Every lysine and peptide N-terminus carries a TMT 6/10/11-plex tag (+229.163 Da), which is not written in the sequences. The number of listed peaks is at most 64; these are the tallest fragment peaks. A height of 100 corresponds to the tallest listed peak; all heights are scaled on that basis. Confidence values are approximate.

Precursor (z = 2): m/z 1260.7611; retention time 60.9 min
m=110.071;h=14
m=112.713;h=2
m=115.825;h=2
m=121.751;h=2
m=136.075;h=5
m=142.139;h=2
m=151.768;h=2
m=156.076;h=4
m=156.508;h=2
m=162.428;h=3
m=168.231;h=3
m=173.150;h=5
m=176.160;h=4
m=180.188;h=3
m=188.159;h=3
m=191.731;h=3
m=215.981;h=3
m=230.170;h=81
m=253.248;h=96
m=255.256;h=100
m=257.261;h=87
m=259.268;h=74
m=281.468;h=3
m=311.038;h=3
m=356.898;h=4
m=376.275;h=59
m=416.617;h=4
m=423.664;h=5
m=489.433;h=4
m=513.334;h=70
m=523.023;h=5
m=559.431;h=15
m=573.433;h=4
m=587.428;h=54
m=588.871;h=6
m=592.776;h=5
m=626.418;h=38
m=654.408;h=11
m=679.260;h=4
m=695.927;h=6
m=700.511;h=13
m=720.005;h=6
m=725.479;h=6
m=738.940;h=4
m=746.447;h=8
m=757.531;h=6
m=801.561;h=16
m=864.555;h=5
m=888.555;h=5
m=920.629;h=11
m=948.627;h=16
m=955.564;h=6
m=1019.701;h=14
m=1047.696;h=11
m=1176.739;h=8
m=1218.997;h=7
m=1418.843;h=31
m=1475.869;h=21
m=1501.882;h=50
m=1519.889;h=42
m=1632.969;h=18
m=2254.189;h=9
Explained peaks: 376.275 is y1 +K, 513.334 is y2 +H, 626.418 is y3 +L, 725.479 is y4 +V, 888.555 is y5 +Y, 587.428 is b1 +K, 700.511 is b2 +L, 801.561 is b3 +T, 948.627 is b4 +F, 1047.696 is b5 +V, 1176.739 is b6 +E, 1418.843 is b9 +GGQ, 1519.889 is b10 +T, 1632.969 is b11 +L, 1501.882 is b10-H2O, 559.431 is a1, 920.629 is a4, 1019.701 is a5, 110.071 is Imm-H, 136.075 is Imm-Y, 230.170 is tag ion
Possible peptides: {"KLTFVEGGQTLYVLHK": "almost certain, 99%"}
Modified residues: only the fixed ones; Calculated monoisotopic mass: 2519.5084 Da; Mass error: -0.3 ppm; Bonds covered: 13 of 15; Measured neutral mass: 2519.508 Da; Residues the ladder does not order: G7-Q9

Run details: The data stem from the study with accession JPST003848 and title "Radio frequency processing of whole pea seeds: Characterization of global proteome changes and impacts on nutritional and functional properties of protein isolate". Source organism: Lathyrus oleraceus subsp. oleraceus. Sample conditions: material: seed protein isolate. enzyme=trypsin. The measurements were made on Q Exactive.